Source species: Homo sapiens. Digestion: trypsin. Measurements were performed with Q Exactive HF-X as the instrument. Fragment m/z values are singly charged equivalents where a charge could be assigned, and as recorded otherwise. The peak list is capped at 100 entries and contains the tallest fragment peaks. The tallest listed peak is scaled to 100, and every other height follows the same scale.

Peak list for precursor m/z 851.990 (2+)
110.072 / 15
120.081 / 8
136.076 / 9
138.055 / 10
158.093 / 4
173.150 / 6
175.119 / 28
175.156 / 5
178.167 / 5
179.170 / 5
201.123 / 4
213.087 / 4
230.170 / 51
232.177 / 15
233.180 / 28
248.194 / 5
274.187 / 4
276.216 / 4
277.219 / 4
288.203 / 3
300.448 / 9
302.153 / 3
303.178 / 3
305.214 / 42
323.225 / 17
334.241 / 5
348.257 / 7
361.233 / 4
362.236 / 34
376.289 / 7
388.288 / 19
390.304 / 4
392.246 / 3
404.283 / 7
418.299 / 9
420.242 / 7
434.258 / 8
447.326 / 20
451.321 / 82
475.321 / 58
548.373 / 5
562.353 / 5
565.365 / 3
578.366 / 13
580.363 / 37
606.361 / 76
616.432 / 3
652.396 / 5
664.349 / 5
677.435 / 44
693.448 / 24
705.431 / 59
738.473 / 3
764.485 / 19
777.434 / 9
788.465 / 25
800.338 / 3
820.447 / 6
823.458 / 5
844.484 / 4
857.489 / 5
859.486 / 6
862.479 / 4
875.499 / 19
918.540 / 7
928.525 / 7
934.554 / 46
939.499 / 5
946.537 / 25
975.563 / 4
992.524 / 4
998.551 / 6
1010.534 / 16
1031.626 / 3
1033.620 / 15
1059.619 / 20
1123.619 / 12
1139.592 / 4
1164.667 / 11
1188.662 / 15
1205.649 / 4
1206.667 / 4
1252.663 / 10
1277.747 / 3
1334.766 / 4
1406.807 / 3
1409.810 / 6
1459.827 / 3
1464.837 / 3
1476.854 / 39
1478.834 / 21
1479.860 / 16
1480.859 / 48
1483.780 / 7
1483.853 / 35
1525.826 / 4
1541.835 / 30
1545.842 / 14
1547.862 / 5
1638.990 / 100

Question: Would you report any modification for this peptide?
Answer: Yes, a TMTpro tag on the N-terminus, oxidation on M5 and a TMTpro tag on K10.

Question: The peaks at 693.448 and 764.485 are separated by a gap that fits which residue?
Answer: Observed difference: 71.037. Matching residue: alanine (A). Residue mass: 71.037.

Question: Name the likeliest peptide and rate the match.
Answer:
* [TMTpro]-GLMVM[Oxidation]SAIEK[TMTpro], probability 99%

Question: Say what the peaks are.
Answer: 451.321 y1 +K[TMTpro], 580.363 y2 +E, 693.448 y3 +I, 764.485 y4 +A, 998.551 y6 +M[Oxidation]S, 362.236 b1 +[TMTpro]-G, 475.321 b2 +L, 606.361 b3 +M, 705.431 b4 +V, 939.499 b6 +M[Oxidation]S, 1010.534 b7 +A, 1123.619 b8 +I, 1252.663 b9 +E, 562.353 y2-H2O, 934.554 y6-CH4SO, 1033.620 y7-CH4SO, 1164.667 y8-CH4SO, 1277.747 y9-CH4SO, 788.465 b5-CH4SO, 875.499 b6-CH4SO, 946.537 b7-CH4SO, 992.524 b7-H2O, 1059.619 b8-CH4SO, 1188.662 b9-CH4SO, 334.241 a1, 447.326 a2, 578.366 a3, 677.435 a4, 305.214 intact tag

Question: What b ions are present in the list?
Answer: b1, b2, b3, b4, b6, b7, b8 and b9.

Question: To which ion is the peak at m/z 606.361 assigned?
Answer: At m/z 606.361 the ion is b3, which denotes the first 3 residues (GLM), charge 1+.

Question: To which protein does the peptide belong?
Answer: Iron-sulfur cluster transfer protein NUBPL (NUBPL, Q8TB37), residues 158 to 167.

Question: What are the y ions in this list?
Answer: y1, y2, y3, y4 and y6.